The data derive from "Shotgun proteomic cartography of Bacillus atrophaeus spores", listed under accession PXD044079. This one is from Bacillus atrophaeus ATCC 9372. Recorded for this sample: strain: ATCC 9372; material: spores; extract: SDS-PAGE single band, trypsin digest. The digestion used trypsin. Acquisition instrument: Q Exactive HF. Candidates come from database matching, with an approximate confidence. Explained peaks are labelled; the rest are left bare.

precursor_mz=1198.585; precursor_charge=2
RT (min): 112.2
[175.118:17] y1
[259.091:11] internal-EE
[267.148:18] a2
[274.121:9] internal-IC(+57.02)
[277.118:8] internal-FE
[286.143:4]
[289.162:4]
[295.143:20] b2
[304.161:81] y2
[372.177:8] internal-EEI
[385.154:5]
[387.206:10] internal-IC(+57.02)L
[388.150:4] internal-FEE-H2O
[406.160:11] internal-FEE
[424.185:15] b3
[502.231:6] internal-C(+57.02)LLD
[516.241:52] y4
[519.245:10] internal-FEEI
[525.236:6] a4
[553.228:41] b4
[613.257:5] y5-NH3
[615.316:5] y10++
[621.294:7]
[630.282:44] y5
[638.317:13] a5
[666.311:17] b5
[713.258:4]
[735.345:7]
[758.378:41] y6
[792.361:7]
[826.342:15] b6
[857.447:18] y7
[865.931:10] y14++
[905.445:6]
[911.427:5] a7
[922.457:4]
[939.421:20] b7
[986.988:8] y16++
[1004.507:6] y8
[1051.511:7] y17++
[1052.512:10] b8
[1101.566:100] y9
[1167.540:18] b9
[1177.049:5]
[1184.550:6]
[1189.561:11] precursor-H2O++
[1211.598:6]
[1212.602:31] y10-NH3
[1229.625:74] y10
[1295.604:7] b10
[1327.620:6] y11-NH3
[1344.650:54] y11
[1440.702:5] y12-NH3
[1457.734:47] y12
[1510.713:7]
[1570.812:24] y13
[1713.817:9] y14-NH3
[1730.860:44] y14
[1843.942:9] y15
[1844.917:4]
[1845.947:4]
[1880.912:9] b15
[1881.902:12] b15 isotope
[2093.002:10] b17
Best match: FFEEIC(+57.02)LLDQPFVKNPDER (99%)
Modifications: carbamidomethylation on C6; Share of listed intensity explained: 93%; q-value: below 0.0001; Source protein: Elongation factor Ts (tsf, A0ABM5LWE4); Position in protein: 234-252; Protein's organism: Bacillus atrophaeus; Residues whose order the peaks leave open: P16-D17